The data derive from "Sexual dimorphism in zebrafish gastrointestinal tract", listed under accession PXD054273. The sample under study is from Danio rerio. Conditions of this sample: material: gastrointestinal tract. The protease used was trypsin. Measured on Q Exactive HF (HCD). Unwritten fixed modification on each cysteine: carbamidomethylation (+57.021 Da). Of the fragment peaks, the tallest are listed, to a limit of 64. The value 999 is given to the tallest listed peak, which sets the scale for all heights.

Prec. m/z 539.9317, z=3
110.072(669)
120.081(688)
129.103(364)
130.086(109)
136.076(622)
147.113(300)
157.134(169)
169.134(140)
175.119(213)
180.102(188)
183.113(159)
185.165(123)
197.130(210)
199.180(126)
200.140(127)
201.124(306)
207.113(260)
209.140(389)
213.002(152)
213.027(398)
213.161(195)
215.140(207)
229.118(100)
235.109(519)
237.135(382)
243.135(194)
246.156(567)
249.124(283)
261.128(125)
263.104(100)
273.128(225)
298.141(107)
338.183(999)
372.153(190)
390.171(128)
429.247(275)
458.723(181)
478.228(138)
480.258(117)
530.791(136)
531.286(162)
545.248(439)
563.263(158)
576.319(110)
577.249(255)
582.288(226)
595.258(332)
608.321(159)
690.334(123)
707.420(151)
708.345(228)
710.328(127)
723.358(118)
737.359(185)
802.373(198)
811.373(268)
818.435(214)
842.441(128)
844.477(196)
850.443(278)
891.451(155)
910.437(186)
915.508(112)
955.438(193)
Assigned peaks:
110.072	Imm-H
120.081	Imm-F
175.119	y1
246.156	y2
273.128	y4-H2O^2+
545.248	y4-H2O
563.263	y4
577.249	b8-H2O
595.258	b8
690.334	b9-H2O
708.345	b9
710.328	y5
811.373	y6
910.437	y7
Peptide call: GHGAGGASIVTFW[Oxidation]DAR
Certainty: 0.40
Runners-up: none found
Precursor neutral mass: 1616.773 Da